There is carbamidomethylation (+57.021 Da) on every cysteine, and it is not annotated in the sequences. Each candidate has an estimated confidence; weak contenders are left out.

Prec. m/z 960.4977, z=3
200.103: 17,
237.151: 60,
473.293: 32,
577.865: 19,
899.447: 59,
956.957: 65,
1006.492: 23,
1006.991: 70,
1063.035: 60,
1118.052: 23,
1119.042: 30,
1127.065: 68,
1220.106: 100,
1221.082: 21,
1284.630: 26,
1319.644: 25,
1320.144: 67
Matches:
- KIAQWQLVDSN[Deamidated]AEALSFFELDAARR 0.60
Ions assigned:
  200.103 int(AQ)
  237.151 y4^2
  473.293 y4
  899.447 y16^2
  956.957 y17^2
  1006.492 y18^2
  1063.035 y19^2
  1118.052 y20-18^2
  1127.065 y20^2
  1220.106 y21^2
  1319.644 y23^2
  1320.144 y23^2 13C

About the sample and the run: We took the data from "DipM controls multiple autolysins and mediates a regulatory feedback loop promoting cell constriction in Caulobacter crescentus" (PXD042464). Origin (species): Caulobacter vibrioides. Experimental condition: strain: NA1000 derivative; material: cells; extract: anti-FLAG co-immunoprecipitation after formaldehyde crosslinking. Enzyme used for proteolysis: trypsin. Measured on Q Exactive Plus (HCD).